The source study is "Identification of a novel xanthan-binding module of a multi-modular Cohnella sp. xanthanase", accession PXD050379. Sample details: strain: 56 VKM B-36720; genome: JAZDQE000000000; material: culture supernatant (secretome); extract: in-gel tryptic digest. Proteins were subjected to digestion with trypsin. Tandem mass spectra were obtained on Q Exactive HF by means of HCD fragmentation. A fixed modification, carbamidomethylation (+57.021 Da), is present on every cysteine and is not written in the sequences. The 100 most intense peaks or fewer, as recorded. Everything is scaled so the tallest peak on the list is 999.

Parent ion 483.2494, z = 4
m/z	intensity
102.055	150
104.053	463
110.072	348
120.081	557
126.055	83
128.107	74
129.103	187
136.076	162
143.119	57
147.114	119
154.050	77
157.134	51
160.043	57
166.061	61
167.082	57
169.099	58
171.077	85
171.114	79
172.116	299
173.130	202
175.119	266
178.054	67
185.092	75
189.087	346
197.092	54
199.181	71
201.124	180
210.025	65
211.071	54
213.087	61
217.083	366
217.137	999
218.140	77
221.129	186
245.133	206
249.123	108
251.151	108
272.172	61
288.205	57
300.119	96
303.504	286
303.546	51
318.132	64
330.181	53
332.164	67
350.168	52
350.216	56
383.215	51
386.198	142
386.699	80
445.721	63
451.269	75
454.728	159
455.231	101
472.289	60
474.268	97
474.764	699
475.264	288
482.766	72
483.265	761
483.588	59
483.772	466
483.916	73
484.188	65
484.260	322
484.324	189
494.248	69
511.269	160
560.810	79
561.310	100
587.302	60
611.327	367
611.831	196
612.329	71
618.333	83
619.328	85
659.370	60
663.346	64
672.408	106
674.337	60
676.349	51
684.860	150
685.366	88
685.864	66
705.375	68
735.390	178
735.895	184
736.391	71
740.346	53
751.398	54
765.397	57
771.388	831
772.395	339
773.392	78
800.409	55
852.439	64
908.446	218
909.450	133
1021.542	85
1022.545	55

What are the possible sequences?
MLSETFTVIHPSGFHAR
Reliability: very strong

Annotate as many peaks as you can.
- imm E, 102.055
- imm M, 104.053
- imm H, 110.072
- imm F, 120.081
- int. PS-H2O, 167.082
- int. LS-CO, 173.130
- y1, 175.119
- int. PS, 185.092
- int. SE-CO, 189.087
- int. LS, 201.124
- int. SE, 217.083
- a2, 217.137
- a2 isotope, 218.140
- int. TF-CO, 221.129
- b2, 245.133
- int. TF, 249.123
- int. IH, 251.151
- int. SET-H2O, 300.119
- int. SET, 318.132
- b3, 332.164
- y3, 383.215
- y7++, 386.198
- y7++ isotope, 386.699
- y8-H2O++, 445.721
- int. TVIH, 451.269
- y8++, 454.728
- y8++ isotope, 455.231
- y9++, 511.269
- y10++, 560.810
- y10++ isotope, 561.310
- y5, 587.302
- y11++, 611.327
- y11++ isotope, 611.831
- y11++ 2nd isotope, 612.329
- y6, 674.337
- y12-NH3++, 676.349
- y12++, 684.860
- y12++ isotope, 685.366
- y12++ 2nd isotope, 685.864
- y13++, 735.390
- y13++ isotope, 735.895
- y13++ 2nd isotope, 736.391
- y7, 771.388
- y7 isotope, 772.395
- y7 2nd isotope, 773.392
- y8, 908.446
- y8 isotope, 909.450
- y9, 1021.542
- y9 isotope, 1022.545

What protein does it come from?
HPr family phosphocarrier protein (KB449_28410, A0ABT6TRM1, Cohnella hashimotonis), residues 1 to 17.

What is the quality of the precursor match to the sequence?
By calculation the m/z is 483.2465, which means an error of +6.1 ppm.

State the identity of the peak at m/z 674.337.
Peak m/z 674.337 -> y6: the last 6 residues (SGFHAR), charge 1+.

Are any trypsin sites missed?
Zero.